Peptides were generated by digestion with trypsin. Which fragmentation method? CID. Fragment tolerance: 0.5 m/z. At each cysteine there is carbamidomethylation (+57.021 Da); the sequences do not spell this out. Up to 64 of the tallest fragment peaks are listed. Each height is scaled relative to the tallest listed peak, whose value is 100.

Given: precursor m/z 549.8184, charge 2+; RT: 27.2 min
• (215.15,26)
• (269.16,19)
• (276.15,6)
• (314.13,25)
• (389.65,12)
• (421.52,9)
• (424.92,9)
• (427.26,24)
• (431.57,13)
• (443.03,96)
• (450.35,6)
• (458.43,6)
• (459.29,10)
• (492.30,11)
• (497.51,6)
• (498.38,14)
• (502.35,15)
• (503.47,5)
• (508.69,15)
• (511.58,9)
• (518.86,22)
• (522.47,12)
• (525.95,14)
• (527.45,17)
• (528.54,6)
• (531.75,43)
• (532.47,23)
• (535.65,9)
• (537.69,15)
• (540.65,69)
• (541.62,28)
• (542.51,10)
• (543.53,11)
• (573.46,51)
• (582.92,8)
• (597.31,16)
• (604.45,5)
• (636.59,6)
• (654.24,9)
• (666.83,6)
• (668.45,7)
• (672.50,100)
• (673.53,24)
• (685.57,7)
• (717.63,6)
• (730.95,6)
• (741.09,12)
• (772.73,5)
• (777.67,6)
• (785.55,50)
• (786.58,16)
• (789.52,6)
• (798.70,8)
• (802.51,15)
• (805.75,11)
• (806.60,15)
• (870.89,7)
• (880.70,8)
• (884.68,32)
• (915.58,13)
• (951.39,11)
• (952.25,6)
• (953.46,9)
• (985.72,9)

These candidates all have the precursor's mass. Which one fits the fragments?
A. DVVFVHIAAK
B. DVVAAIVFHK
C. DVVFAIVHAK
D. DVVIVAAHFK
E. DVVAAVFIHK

DVVIVAAHFK, listed as D. How many b and y ions match? 7 for A, 9 for B, 8 for C, 16 for D and 7 for E.

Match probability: 99%
Assigned peaks: b2 (215.15) | y2-H2O (276.15) | b3 (314.13) | b4 (427.26) | y8++ (443.03) | y4 (502.35) | y4 13C (503.47) | p-H2O++ (540.65) | y5 (573.46) | b6 (597.31) | b7 (668.45) | y6 (672.50) | y6 13C (673.53) | y7 (785.55) | y7 13C (786.58) | y8 (884.68)